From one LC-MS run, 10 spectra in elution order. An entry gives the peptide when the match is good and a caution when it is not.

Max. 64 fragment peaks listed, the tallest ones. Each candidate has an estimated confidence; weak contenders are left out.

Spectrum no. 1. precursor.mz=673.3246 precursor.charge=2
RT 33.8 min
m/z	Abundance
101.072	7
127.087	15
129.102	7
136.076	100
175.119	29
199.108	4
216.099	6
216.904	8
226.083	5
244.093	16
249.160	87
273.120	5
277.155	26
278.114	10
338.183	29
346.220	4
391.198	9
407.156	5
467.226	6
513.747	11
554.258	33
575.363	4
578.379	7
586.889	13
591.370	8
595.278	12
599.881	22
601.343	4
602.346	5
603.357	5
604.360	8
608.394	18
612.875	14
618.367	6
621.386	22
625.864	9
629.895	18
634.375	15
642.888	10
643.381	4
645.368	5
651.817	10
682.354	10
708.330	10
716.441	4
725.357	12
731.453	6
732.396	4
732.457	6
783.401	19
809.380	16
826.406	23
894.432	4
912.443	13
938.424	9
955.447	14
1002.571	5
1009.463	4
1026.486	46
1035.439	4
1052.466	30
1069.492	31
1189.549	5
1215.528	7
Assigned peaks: y1+ = 175.119; y2+ = 338.183; y3+ = 467.226; y4+ = 554.258; y5+ = 725.357; y6+ = 826.406; y7+ = 955.447; y8+ = 1069.492; b2+ = 277.155; b3+ = 391.198; y5-NH3+ = 708.330; y6-NH3+ = 809.380; y7-NH3+ = 938.424; y8-NH3+ = 1052.466; y9-NH3+ = 1215.528; a2+ = 249.160; NE-CO internal = 216.099; NE-H2O internal = 226.083; NE internal = 244.093; YN internal = 278.114; YNE internal = 407.156; Y immonium = 136.076
Best match: LYNETK(+43.01)SEYR, very likely
Theoretical neutral mass: 1344.6310 Da
Explained intensity: 56%
Precursor neutral mass: 1344.635 Da

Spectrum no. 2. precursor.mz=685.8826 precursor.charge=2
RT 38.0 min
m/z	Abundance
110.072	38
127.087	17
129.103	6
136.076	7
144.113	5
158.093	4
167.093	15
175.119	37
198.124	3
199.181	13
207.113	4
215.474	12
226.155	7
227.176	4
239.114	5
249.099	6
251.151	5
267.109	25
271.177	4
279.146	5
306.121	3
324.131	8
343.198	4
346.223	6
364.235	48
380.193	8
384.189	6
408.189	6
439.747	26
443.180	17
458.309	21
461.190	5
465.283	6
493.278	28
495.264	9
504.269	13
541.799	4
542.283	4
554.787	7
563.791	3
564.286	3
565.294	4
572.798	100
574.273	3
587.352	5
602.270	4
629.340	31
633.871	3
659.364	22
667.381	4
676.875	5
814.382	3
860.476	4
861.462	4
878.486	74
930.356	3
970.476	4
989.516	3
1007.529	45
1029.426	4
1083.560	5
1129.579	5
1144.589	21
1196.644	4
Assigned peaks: y1+ = 175.119; y4+ = 458.309; y5+ = 587.352; y7+ = 878.486; y7++ = 439.747; y8+ = 1007.529; y8++ = 504.269; y9+ = 1144.589; y9++ = 572.798; y10++ = 629.340; b2+ = 227.176; b3+ = 364.235; b4+ = 493.278; b8+ = 970.476; b9+ = 1083.560; b9++ = 542.283; b10+ = 1196.644; y1-NH3+ = 158.093; y2-NH3+ = 271.177; y6-NH3+ = 667.381; y7-H2O+ = 860.476; y7-NH3+ = 861.462; y8-H2O+ = 989.516; y8-H2O++ = 495.264; y9-H2O++ = 563.791; y9-NH3++ = 564.286; b3-H2O+ = 346.223; a2+ = 199.181; a4+ = 465.283; p-H2O++ = 676.875; HE-CO internal = 239.114; HE-H2O internal = 249.099; LH internal = 251.151; HE internal = 267.109; EH(+57.02)-H2O internal = 306.121; EH(+57.02) internal = 324.131; LHE internal = 380.193; HEH(+57.02)-H2O internal = 443.180; HEH(+57.02) internal = 461.190; LHEH(+57.02) internal = 574.273; H immonium = 110.072
Best match: ILHEH(+57.02)PEGLIR, likely
Precursor neutral mass: 1369.751 Da

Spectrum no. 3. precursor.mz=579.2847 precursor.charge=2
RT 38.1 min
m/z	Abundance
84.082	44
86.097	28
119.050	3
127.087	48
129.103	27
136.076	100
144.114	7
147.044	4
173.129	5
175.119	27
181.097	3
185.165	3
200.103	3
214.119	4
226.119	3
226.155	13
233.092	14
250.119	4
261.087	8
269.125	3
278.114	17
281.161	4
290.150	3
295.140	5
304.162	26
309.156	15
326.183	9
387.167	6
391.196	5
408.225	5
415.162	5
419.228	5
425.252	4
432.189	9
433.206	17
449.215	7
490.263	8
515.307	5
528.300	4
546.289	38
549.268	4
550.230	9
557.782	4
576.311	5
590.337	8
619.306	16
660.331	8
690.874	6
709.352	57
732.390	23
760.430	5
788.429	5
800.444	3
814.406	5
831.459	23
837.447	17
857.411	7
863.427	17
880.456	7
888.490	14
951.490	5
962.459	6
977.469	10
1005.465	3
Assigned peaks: y1+ = 175.119; y2+ = 304.162; y3+ = 433.206; y4+ = 546.289; y5+ = 709.352; y6+ = 880.456; b2+ = 278.114; b3+ = 449.215; y6-NH3+ = 863.427; y7-NH3+ = 977.469; b2-NH3+ = 261.087; b3-NH3+ = 432.189; a2+ = 250.119; L/I immonium = 86.097; Y immonium = 136.076
Best match: YNK(+43.01)YLEER, very likely
Theoretical neutral mass: 1156.5513 Da
Explained intensity: 45%
Precursor neutral mass: 1156.555 Da

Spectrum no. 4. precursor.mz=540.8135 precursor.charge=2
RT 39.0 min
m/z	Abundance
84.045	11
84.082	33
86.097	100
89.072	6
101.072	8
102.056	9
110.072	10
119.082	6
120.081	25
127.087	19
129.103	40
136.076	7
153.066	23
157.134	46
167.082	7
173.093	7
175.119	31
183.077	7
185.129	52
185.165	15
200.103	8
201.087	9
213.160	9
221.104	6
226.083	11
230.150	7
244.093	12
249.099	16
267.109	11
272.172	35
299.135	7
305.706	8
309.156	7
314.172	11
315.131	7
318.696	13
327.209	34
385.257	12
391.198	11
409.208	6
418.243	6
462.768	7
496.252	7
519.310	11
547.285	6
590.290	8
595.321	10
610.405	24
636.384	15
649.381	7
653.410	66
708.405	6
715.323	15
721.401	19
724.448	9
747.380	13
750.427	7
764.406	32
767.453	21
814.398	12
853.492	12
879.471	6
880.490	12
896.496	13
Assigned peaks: y1+ = 175.119; y2+ = 272.172; y3+ = 385.257; y5+ = 653.410; y5++ = 327.209; y6+ = 767.453; y7+ = 896.496; b2+ = 185.129; b3+ = 314.172; y5-NH3+ = 636.384; y5-NH3++ = 318.696; y6-NH3+ = 750.427; y7-NH3+ = 879.471; a2+ = 157.134; AE-CO internal = 173.093; AE-H2O internal = 183.077; AE internal = 201.087; EN-H2O internal = 226.083; EN internal = 244.093; AEN internal = 315.131; E-H2O immonium = 84.045; L/I immonium = 86.097; E immonium = 102.056
Best match: LAENPK(+43.01)IPR, very likely
Theoretical neutral mass: 1079.6087 Da
Explained intensity: 51%
Precursor neutral mass: 1079.612 Da

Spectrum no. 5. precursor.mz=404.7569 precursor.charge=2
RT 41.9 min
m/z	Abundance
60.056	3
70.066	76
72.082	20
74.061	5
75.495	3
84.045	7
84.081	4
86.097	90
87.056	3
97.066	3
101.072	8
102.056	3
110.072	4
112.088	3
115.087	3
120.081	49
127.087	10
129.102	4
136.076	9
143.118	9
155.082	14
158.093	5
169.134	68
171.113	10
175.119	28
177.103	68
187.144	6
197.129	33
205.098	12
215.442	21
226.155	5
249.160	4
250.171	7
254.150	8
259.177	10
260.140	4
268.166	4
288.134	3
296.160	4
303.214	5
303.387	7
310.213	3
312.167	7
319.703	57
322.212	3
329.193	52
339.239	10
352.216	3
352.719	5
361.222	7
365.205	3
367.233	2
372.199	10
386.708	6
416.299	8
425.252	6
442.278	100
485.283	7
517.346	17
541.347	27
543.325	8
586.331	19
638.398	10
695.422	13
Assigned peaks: y1+ = 175.119; y3+ = 329.193; y4+ = 442.278; y5+ = 541.347; y6+ = 638.398; y6++ = 319.703; y7+ = 695.422; b2+ = 171.113; b3+ = 268.166; b4+ = 367.233; y1-NH3+ = 158.093; y3-NH3+ = 312.167; y4-NH3+ = 425.252; a2+ = 143.118; a4+ = 339.239; GP-CO internal = 127.087; GP internal = 155.082; PV-CO internal = 169.134; PV internal = 197.129; GPV internal = 254.150; PVL internal = 310.213; P immonium = 70.066; V immonium = 72.082; L/I immonium = 86.097; R-NH3 immonium = 112.088
Best match: LGPVLGPR, near certain
Theoretical neutral mass: 807.4967 Da
Explained intensity: 65%
Precursor neutral mass: 807.499 Da
Cleavage: one end was not made by the enzyme

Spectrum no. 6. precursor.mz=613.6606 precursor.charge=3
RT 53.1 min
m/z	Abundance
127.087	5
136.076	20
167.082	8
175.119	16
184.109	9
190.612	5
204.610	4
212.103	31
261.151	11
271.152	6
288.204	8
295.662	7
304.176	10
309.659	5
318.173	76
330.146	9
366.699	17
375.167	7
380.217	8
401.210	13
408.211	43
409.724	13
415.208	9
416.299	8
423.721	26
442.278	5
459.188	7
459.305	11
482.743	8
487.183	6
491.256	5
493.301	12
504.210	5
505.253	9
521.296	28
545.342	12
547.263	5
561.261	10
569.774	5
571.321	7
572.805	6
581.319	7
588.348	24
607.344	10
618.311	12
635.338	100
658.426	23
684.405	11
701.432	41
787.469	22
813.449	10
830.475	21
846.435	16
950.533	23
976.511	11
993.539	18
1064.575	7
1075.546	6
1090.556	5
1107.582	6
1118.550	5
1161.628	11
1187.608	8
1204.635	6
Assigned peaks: y1+ = 175.119; y2+ = 288.204; y3+ = 459.305; y4+ = 588.348; y5+ = 701.432; y6+ = 830.475; y7+ = 993.539; y8+ = 1107.582; y9+ = 1204.635; b2+ = 271.152; b3+ = 408.211; b3++ = 204.610; b4+ = 521.296; b4++ = 261.151; b5+ = 635.338; b5++ = 318.173; b6++ = 366.699; b7+ = 846.435; b7++ = 423.721; b8++ = 505.253; b9++ = 569.774; y3-NH3+ = 442.278; y4-NH3+ = 571.321; y5-NH3+ = 684.405; y6-NH3+ = 813.449; y7-NH3+ = 976.511; y8-NH3+ = 1090.556; y9-NH3+ = 1187.608; b5-NH3+ = 618.311; b5-NH3++ = 309.659; b7-NH3++ = 415.208; b9-NH3++ = 561.261; a3+ = 380.217; a4+ = 493.301; a5+ = 607.344; NP-CO internal = 184.109; NP internal = 212.103; PNY internal = 375.167; PNYE internal = 504.210; Y immonium = 136.076
Best match: RNHLNPNYELEK(+43.01)LR, very likely
Theoretical neutral mass: 1837.9547 Da
Explained intensity: 75%
Precursor neutral mass: 1837.960 Da

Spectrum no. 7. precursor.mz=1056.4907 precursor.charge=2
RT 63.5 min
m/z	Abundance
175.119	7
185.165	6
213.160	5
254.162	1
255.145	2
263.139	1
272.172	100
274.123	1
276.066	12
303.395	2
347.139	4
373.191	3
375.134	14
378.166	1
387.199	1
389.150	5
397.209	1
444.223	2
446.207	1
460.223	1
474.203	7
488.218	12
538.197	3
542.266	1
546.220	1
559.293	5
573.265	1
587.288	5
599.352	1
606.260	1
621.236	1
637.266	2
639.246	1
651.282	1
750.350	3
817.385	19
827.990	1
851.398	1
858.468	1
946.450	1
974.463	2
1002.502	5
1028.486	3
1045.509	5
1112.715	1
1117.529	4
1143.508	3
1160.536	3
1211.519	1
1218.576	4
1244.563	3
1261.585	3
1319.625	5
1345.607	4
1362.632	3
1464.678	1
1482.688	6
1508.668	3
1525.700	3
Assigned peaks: -
Best match: unknown
Precursor neutral mass: 2110.967 Da

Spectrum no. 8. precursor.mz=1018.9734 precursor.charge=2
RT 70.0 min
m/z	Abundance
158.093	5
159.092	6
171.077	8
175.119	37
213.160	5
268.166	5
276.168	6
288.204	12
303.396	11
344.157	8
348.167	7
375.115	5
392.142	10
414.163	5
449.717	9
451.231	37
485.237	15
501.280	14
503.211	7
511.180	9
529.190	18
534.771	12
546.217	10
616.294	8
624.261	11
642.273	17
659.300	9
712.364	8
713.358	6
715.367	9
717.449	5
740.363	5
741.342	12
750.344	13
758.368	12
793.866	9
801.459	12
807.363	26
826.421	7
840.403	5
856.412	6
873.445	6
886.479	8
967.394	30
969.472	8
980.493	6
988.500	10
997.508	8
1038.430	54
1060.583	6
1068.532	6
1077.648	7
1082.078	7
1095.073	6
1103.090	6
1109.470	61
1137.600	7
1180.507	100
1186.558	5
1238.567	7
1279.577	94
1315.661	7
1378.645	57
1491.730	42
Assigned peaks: y1+ = 175.119; y3+ = 451.231; y6+ = 750.344; y7+ = 807.363; y8+ = 967.394; y9+ = 1038.430; y10+ = 1109.470; y11+ = 1180.507; y12+ = 1279.577; y13+ = 1378.645; y14+ = 1491.730; b4+ = 375.115; b5+ = 546.217; b6+ = 659.300; b7+ = 758.368; b16++ = 793.866; y1-NH3+ = 158.093; b5-NH3+ = 529.190; b6-NH3+ = 642.273; b7-H2O+ = 740.363; b7-NH3+ = 741.342; LV internal = 213.160; DGK(+43.01) internal = 344.157
Best match: DSDGK(+43.01)LVVAAAC(+57.02)GPSDFER, very likely
Theoretical neutral mass: 2035.9269 Da
Explained intensity: 68%
Precursor neutral mass: 2035.932 Da

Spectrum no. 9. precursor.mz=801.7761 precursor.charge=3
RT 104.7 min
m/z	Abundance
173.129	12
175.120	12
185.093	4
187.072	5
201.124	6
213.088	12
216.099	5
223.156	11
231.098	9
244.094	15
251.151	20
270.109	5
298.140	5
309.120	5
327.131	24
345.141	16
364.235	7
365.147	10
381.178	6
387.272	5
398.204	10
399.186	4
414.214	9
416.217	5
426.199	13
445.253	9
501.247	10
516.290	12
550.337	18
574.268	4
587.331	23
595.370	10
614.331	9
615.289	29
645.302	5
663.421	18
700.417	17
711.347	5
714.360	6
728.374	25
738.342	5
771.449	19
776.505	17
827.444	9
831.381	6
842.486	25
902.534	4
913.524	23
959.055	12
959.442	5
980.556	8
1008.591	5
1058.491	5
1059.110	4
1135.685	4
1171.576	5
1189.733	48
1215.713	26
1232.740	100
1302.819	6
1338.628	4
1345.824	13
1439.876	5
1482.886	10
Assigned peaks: y1+ = 175.120; y3+ = 387.272; y4+ = 550.337; y5+ = 663.421; y6+ = 776.505; y9+ = 1135.685; y10+ = 1232.740; y11+ = 1345.824; y12+ = 1482.886; y16++ = 980.556; b3+ = 244.094; b4+ = 345.141; b10+ = 1058.491; b11+ = 1171.576; y10-NH3+ = 1215.713; b4-H2O+ = 327.131; b5-H2O+ = 426.199; b13-NH3+ = 1338.628; a3+ = 216.099; IHI internal = 364.235; NSY internal = 365.147; YIH internal = 414.214; SYIH internal = 501.247
Best match: GGETVNSYIHIPSTK(+43.01)LLYVLR, very likely
Theoretical neutral mass: 2402.2958 Da
Explained intensity: 44%
Precursor neutral mass: 2402.306 Da

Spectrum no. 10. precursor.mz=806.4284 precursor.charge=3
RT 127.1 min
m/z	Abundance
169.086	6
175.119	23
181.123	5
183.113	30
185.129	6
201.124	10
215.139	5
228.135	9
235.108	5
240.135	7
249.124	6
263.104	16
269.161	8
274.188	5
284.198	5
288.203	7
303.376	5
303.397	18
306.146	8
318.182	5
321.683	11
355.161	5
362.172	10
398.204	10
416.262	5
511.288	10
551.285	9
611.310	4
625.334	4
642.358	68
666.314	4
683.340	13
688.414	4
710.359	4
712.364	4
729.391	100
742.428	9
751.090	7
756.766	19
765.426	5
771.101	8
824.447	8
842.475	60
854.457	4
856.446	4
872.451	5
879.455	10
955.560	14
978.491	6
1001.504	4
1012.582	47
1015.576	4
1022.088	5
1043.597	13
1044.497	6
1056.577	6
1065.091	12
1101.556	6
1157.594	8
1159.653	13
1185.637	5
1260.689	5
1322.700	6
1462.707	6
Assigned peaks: y1+ = 175.119; y2+ = 288.203; y3+ = 416.262; y5+ = 642.358; y5++ = 321.683; y6+ = 729.391; y7+ = 842.475; y8+ = 955.560; y9+ = 1012.582; y10+ = 1159.653; y11+ = 1260.689; b2+ = 263.104; b3+ = 362.172; b7+ = 872.451; b9+ = 1044.497; b10+ = 1157.594; b18++ = 1001.504; y5-NH3+ = 625.334; y6-NH3+ = 712.364; b16-H2O++ = 879.455; a2+ = 235.108; LS-H2O internal = 183.113; LS internal = 201.124; IT internal = 215.139; TF internal = 249.124; PK(+43.01) internal = 269.161; GLL internal = 284.198; TFG internal = 306.146; FGL internal = 318.182; PEQ internal = 355.161; PK(+43.01)E internal = 398.204; PK(+43.01)EI internal = 511.288; PK(+43.01)EIGD internal = 683.340
Best match: FDVPK(+43.01)EIGDITFGLLSPEQIR, very likely
Theoretical neutral mass: 2416.2638 Da
Explained intensity: 71%
Precursor neutral mass: 2416.263 Da

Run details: The sample analysed here came from Methanococcus maripaludis. The study asks which genes and proteins of the methanogenic archaeon Methanococcus maripaludis respond to selenium supply. Five replicate cultures grown with selenite (culture 0) were serially passaged eight times in selenium-free medium (cultures 1 to 8), and the proteome and transcriptome of selenium-adequate and selenium-depleted cells were compared. Selenium sources and putative transporter mutants were further tested with a reporter strain. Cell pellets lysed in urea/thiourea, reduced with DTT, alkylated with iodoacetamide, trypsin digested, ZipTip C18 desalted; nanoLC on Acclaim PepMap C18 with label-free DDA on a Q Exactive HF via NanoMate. Experimental condition: strain: JJ (DSM 2067); genome: CP026606; material: cells; medium: McSe medium. The proteins underwent trypsin digestion. The method of fragmentation was HCD.